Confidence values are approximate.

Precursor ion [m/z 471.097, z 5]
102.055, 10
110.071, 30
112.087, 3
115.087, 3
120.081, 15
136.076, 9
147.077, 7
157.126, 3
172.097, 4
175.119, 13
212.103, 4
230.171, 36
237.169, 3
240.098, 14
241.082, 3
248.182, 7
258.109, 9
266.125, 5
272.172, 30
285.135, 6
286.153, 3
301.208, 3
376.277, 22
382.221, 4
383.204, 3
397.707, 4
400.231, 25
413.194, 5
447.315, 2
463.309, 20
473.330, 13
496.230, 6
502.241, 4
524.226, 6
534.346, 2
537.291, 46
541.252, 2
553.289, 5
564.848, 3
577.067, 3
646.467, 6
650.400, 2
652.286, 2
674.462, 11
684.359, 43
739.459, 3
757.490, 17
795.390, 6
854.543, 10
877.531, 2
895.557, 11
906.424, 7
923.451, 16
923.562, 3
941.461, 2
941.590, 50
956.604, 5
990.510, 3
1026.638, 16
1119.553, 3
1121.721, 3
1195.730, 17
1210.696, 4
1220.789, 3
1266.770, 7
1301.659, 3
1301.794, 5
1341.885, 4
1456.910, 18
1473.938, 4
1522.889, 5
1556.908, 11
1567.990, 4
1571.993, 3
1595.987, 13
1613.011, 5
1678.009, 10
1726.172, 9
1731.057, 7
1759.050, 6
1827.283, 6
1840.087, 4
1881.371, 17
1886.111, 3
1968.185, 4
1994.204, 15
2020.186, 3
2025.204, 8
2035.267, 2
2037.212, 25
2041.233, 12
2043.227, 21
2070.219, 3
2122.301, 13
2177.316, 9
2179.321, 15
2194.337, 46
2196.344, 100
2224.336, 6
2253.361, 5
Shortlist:
* (tmt)-SK(tmt)PVNK(tmt)DRYISK(tmt), probability 90%
Elemental formula: C95[13C]16H187N23[15N]4O27; Monoisotopic mass: 2350.4508 Da; Share of listed intensity explained: 17%; Bonds covered: 7 of 11; Order not shown by the fragments: P3-K6, Y9-I10
Identified fragments:
m/z 230.17: cleaved tag
m/z 376.28: y1+
m/z 463.31: y2+
m/z 1456.91: b7+
m/z 1595.99: b8-NH3+
m/z 895.56: y5+
m/z 674.46: b2+
m/z 1678.01: y10+
m/z 136.08: immonium Y
m/z 646.47: a2+
m/z 1759.05: b9-NH3+
m/z 1613.01: b8+
m/z 1341.89: b6+
m/z 739.46: y4+
m/z 112.09: immonium R-NH3
m/z 2035.27: y11+

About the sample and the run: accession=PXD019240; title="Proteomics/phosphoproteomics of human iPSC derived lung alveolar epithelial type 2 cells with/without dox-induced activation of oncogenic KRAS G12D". In terms of species, the sample is from Homo sapiens. Sample details: strain: iPSC line with NKX2-1 GFP and SFTPC tdTomato reporters; material: iPSC-derived alveolar epithelial type 2 cells; genotype: doxycycline-inducible KRAS G12D in AAVS1; extract: whole proteome; tmt mix: doxycycline vs vehicle. Enzyme: trypsin. The peptides were measured on Q Exactive HF-X. Where isotope peaks gave a fragment's charge, it was converted to its singly charged m/z.